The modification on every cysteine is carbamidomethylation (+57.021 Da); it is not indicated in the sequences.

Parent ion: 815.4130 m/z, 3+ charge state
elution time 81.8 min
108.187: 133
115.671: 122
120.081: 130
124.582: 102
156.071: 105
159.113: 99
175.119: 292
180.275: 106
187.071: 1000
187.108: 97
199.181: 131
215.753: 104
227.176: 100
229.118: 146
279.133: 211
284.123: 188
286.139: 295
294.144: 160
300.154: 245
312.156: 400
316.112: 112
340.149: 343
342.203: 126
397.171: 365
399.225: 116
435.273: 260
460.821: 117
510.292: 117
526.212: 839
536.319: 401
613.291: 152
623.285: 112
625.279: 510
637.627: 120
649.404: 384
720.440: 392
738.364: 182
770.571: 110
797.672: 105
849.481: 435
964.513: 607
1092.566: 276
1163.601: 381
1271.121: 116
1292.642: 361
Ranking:
1. (pyro)-QDIGEVLIDSVEAQDEALTFIR (very strong, 99%)
Calculated monoisotopic mass: 2443.2118 Da
Intensity explained: 81%
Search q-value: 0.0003
Identified fragments:
y1	175.119
y3	435.273
y4	536.319
y5	649.404
y6	720.440
y7	849.481
y8	964.513
y9	1092.566
y10	1163.601
y11	1292.642
b3	340.149
b4	397.171
b5	526.212
b6	625.279
b7	738.364
a3	312.156
SV-CO internal	159.113
GE internal	187.071
SV internal	187.108
LI-CO internal	199.181
LI internal	227.176
DI internal	229.118
DIG internal	286.139
IGE internal	300.154
DEA internal	316.112
EVL internal	342.203
IGEV internal	399.225
immonium F	120.081

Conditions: Digested with trypsin.